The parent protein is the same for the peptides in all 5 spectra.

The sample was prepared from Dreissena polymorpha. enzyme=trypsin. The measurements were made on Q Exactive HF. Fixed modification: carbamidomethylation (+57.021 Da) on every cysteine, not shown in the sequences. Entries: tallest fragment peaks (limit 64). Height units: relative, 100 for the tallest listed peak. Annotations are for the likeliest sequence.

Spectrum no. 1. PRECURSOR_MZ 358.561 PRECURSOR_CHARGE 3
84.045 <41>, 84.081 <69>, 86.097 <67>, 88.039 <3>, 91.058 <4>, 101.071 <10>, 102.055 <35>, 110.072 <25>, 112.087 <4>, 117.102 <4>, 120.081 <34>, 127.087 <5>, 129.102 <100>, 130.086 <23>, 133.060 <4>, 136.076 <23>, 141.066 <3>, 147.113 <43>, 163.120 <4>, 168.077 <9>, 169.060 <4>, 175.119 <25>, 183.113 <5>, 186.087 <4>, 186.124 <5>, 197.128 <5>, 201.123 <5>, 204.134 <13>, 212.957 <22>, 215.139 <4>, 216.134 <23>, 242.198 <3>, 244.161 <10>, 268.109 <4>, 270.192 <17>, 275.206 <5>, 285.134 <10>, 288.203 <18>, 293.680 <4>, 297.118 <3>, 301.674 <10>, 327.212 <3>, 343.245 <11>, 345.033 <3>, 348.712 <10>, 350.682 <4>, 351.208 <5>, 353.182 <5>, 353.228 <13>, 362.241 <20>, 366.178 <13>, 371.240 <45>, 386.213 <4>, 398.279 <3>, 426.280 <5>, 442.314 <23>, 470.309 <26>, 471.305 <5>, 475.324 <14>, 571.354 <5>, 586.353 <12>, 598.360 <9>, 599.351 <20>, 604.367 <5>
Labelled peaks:
147.11	y1
275.21	y2
362.24	y3
475.32	y4
604.37	y5
270.19	b2
371.24	b3
186.12	b3++
470.31	b4
599.35	b5
129.10	y1-H2O
130.09	y1-NH3
586.35	y5-H2O
293.68	y5-H2O++
127.09	b2-NH3++
353.23	b3-H2O
242.20	a2
343.25	a3
442.31	a4
571.35	a5
84.05	immonium E-H2O
84.08	immonium K-NH3
86.10	immonium L/I
102.06	immonium E
112.09	immonium R-NH3
Candidate peptides:
- RLTVELSKK: confident

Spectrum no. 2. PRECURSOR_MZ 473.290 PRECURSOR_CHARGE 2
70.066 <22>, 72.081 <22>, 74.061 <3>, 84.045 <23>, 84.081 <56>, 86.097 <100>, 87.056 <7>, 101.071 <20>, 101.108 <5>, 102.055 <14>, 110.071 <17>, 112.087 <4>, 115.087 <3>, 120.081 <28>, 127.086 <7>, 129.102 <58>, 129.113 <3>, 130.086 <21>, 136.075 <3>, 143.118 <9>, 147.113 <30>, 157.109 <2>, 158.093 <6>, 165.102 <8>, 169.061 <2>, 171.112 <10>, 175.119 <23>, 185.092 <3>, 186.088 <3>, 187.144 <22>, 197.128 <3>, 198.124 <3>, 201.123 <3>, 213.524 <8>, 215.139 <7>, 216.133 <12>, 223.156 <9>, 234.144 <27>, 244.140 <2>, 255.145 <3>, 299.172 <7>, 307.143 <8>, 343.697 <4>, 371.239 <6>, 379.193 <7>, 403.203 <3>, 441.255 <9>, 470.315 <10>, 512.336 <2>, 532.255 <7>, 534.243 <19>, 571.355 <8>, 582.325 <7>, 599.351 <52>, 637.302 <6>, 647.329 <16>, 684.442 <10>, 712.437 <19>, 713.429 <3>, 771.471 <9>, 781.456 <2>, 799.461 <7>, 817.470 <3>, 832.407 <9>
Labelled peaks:
147.11	y1
234.14	y2
371.24	b3
470.32	b4
599.35	b5
712.44	b6
799.46	b7
129.10	y1-H2O
130.09	y1-NH3
216.13	y2-H2O
582.33	b5-NH3
781.46	b7-H2O
129.11	a1
571.36	a5
684.44	a6
771.47	a7
72.08	immonium V
74.06	immonium T
84.05	immonium E-H2O
84.08	immonium K-NH3
86.10	immonium L/I
101.11	immonium K
102.06	immonium E
112.09	immonium R-NH3
Candidate peptides:
- RLTVELSK: probable

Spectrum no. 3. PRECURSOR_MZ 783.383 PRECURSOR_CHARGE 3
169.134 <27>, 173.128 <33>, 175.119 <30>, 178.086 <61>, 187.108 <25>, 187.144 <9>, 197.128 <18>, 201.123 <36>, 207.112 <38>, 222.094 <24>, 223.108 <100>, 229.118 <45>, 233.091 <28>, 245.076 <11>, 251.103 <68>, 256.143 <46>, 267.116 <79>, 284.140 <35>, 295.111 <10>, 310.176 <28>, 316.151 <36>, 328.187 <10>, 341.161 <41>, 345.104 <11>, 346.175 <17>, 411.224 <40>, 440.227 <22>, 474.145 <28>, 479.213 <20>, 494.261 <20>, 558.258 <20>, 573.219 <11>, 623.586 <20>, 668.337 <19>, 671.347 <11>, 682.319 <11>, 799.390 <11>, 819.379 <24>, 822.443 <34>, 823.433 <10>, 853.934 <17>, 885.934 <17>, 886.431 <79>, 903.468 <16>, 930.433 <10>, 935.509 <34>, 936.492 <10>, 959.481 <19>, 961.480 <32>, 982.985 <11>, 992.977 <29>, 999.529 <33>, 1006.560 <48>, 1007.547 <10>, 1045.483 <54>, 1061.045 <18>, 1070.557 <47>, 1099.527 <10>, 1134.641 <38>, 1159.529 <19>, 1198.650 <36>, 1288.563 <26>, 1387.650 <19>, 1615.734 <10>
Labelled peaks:
310.18	y2
411.22	y3
558.26	y4
671.35	y5
799.39	y6
886.43	y7
999.53	y8
1070.56	y9
1198.65	y10
885.93	y15++
992.98	y17++
251.10	b2
479.21	b4
494.26	y4-CH4SO
1006.56	y9-CH4SO
853.93	y15-CH4SO++
233.09	b2-H2O
346.18	b3-H2O
223.11	a2
316.15	internal-SLD
328.19	internal-LDV
345.10	internal-NDD
474.15	internal-NDDE
Candidate peptides:
- YSLDVNDDEVKALSQLM(+15.99)TYK: confident
Probable second peptide in the scan: MYPWGVVEVENPEHCDFIK [z=3] - b2 295.11, y5 682.32, y6 819.38, y8 1045.48, y10 1288.56, y13 1615.73

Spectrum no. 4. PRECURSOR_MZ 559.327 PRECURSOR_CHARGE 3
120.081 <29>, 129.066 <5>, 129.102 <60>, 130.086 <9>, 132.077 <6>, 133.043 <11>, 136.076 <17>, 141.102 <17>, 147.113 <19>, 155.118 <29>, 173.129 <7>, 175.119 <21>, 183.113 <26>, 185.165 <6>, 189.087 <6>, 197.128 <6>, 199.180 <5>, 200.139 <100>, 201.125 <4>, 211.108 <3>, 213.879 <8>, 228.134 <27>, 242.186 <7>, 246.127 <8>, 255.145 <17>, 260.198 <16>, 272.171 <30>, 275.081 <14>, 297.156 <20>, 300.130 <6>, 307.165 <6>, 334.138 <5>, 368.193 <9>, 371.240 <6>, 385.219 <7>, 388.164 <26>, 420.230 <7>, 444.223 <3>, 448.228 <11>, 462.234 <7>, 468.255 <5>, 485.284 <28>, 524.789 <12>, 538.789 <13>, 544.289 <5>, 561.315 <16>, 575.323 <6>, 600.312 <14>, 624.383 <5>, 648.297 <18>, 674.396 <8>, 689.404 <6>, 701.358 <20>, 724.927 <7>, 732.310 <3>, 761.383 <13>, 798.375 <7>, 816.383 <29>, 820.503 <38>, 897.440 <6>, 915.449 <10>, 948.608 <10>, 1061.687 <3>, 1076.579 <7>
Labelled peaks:
147.11	y1
260.20	y2
624.38	y5
820.50	y7
948.61	y8
1061.69	y9
724.93	y12++
228.13	b2
129.10	y1-H2O
130.09	y1-NH3
242.19	y2-H2O
211.11	b2-NH3
420.23	b7-NH3++
468.26	b8-H2O++
200.14	a2
388.16	internal-LNC
448.23	internal-PVNH
561.32	internal-PVNHI
674.40	internal-PVNHII
133.04	immonium C(cam)
Candidate peptides:
- NILNCIKPVNHIIK: confident

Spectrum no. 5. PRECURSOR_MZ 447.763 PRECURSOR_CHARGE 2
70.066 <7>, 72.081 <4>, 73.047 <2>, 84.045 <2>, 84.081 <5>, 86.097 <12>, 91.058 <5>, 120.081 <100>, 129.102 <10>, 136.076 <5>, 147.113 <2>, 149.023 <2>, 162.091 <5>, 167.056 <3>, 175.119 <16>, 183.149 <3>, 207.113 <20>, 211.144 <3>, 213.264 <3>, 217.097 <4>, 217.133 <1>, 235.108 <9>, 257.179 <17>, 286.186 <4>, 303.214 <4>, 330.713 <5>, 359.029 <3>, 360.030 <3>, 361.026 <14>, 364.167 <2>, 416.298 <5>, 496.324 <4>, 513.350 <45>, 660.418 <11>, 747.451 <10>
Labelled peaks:
175.12	y1
303.21	y2
416.30	y3
513.35	y4
257.18	y4++
660.42	y5
330.71	y5++
747.45	y6
235.11	b2
286.19	y2-NH3
496.32	y4-NH3
217.10	b2-H2O
364.17	b3-H2O
207.11	a2
183.15	internal-PI-CO
211.14	internal-PI
70.07	immonium P
84.08	immonium K-NH3
86.10	immonium L/I
120.08	immonium F
Candidate peptides:
- FSFPIKR: confident

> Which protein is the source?
glutamate dehydrogenase [NAD(P)(+)] (DPMN_024306, A0A9D4LPJ0).

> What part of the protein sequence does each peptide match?
NILNCIKPVNHIIK (89-102), FSFPIKR (103-109), YSLDVNDDEVKALSQLMTYK (137-156), RLTVELSK (189-196), RLTVELSKK (189-197).

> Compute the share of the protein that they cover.
9% (50 of 543 residues).